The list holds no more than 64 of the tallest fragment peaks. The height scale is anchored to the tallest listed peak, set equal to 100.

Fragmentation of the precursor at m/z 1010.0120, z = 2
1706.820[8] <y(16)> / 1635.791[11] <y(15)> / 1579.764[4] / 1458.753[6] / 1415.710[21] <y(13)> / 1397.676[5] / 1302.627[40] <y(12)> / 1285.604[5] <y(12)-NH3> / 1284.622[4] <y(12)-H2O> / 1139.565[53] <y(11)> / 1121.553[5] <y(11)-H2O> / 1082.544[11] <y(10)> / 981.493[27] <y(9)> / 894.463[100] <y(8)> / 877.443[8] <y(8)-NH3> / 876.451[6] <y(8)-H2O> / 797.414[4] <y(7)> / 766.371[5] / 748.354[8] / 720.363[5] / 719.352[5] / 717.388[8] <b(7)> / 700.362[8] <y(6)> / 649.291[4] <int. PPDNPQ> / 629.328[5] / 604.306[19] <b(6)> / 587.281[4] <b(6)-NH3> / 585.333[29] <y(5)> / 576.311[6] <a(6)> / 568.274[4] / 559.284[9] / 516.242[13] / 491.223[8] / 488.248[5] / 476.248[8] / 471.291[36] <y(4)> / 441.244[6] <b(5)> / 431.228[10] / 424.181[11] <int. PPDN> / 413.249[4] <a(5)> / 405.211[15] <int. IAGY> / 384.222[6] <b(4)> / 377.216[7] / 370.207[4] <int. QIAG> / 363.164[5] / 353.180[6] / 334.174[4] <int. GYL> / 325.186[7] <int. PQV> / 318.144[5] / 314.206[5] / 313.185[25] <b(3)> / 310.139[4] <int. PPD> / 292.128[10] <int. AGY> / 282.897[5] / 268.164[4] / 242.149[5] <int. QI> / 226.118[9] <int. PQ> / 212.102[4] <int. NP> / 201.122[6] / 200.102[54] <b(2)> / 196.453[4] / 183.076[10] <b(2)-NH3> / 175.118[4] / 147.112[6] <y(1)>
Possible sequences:
- AQIAGYLYGTSPPDNPQVK (confidence 99%)
Modifications: none; Elemental formula: C91H139N23O29; Calculated mass: 2018.0109 Da; Error: -0.7 ppm; Cleavages seen: 15 of 18; Protein: Pre-mRNA-processing-splicing factor 8 (PRPF8, A0A671XKY5); Precursor neutral mass: 2018.009 Da

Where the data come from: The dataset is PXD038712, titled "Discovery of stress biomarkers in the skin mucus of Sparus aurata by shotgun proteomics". The sample analysed here came from Sparus aurata. Conditions of this sample: material: skin mucus; treatment: hypoxia. Digestion was done with trypsin. Spectrometer: Q Exactive.